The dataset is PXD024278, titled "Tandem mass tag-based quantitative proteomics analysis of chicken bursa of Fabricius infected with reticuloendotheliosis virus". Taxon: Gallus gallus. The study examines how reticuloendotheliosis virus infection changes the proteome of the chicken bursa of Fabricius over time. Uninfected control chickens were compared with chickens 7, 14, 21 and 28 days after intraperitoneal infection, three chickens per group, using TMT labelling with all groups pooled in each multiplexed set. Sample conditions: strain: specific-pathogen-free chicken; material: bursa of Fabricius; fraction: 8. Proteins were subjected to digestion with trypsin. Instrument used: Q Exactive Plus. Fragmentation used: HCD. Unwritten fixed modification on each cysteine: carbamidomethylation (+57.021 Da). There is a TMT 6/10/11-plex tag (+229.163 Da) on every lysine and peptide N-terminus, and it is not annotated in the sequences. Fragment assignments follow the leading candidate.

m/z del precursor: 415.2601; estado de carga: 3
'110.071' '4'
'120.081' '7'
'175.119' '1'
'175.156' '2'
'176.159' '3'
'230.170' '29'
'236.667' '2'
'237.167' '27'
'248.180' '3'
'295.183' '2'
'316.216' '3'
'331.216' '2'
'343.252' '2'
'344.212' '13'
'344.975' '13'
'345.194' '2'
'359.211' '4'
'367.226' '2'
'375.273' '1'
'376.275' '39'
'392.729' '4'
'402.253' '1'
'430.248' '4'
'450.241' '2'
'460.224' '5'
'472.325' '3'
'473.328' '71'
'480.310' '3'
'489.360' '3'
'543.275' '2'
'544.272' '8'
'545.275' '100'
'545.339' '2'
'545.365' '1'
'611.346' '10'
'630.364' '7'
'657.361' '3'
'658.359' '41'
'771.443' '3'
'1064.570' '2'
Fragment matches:
376.275: y1+ +K
473.328: y2+ +P
237.167: y2++
359.211: b1+ +E
430.248: b2+ +A
545.275: b3+ +D
658.359: b4+ +L
771.443: b5+ +I
331.216: a1+
402.253: a2+
630.364: a4+
230.170: cleaved tag
Call: EADLIPK
Chance of being right: 0.99
Modifications: only the fixed ones | Bond coverage: 6 of 6 | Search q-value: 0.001 | From protein: Family with sequence similarity 21 member C (FAM21C, A0A8V0ZGB1) | Location: 141-147 | Order not fixed by the main ion series: none